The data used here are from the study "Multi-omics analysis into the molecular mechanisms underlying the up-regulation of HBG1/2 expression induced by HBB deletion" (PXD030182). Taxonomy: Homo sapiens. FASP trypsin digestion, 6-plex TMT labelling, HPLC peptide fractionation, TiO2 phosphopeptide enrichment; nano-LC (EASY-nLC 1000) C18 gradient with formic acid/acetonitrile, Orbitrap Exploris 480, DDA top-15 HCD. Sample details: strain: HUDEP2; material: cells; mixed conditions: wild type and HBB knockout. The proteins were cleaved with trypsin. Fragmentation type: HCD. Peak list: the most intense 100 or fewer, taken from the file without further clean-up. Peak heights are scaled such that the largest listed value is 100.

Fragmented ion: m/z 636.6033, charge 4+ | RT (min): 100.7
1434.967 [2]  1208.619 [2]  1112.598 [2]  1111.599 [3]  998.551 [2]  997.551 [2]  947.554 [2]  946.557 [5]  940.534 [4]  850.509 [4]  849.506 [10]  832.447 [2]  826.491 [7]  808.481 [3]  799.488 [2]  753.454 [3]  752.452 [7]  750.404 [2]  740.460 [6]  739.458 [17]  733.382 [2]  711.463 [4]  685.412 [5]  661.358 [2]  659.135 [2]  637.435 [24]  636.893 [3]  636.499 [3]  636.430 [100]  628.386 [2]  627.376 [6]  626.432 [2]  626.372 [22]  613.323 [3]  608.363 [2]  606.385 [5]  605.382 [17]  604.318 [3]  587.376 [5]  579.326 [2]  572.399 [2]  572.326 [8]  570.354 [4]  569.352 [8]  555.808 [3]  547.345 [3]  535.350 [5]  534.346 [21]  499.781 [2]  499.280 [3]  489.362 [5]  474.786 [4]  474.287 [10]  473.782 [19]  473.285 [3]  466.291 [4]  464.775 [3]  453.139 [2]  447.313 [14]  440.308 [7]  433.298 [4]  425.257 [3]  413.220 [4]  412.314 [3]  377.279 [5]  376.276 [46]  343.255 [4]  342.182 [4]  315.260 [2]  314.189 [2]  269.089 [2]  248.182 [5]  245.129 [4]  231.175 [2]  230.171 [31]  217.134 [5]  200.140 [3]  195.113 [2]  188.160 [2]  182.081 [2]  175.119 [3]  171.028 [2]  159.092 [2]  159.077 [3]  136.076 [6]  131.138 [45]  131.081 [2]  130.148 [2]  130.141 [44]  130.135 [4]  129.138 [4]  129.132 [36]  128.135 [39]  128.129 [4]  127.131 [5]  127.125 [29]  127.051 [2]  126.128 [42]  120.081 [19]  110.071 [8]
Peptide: [+229.1629]-PLEGLSNGNNITSAPPFASAK[+229.1629]
Posterior probability: 0.98
Also possible: none found
Elemental formula: C107[13C]8H185N27[15N]2O35; Precursor error: +1.7 ppm; Explained intensity: 72%; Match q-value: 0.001; Species: Homo sapiens; Residues the ladder does not order: P1-L2, N10-A14
Fragment ions: 120.081 = F immonium, 126.128 = reporter ion, 127.125 = reporter ion, 127.131 = reporter ion, 128.129 = reporter ion, 128.135 = reporter ion, 129.132 = reporter ion, 129.138 = reporter ion, 130.135 = reporter ion, 130.141 = reporter ion, 130.148 = reporter ion, 131.081 = SA-CO internal, 131.138 = reporter ion, 159.077 = SA internal, 195.113 = PP internal, 217.134 = PF-CO internal, 230.171 = cleaved tag, 231.175 = cleaved tag M+1, 245.129 = PF internal, 342.182 = PPF internal, 376.276 = y(1), 377.279 = y(1) M+1, 412.314 = a(2), 413.220 = APPF internal, 425.257 = y(6)^2+, 440.308 = b(2), 447.313 = y(2), 464.775 = y(7)-H2O^2+, 473.782 = y(7)^2+, 474.287 = y(7)^2+ M+1, 474.786 = y(7)^2+ M+2, 534.346 = y(3), 535.350 = y(3) M+1, 569.352 = b(3), 570.354 = b(3) M+1, 587.376 = y(4)-H2O, 605.382 = y(4), 606.385 = y(4) M+1, 608.363 = b(4)-H2O, 626.372 = b(4), 627.376 = b(4) M+1, 711.463 = a(5), 739.458 = b(5), 740.460 = b(5) M+1, 752.452 = y(5), 753.454 = y(5) M+1, 808.481 = b(6)-H2O, 826.491 = b(6), 849.506 = y(6), 850.509 = y(6) M+1, 940.534 = b(7), 946.557 = y(7), 947.554 = y(7) M+1, 997.551 = b(8), 998.551 = b(8) M+1, 1111.599 = b(9), 1112.598 = b(9) M+1, 1208.619 = b(10)-NH3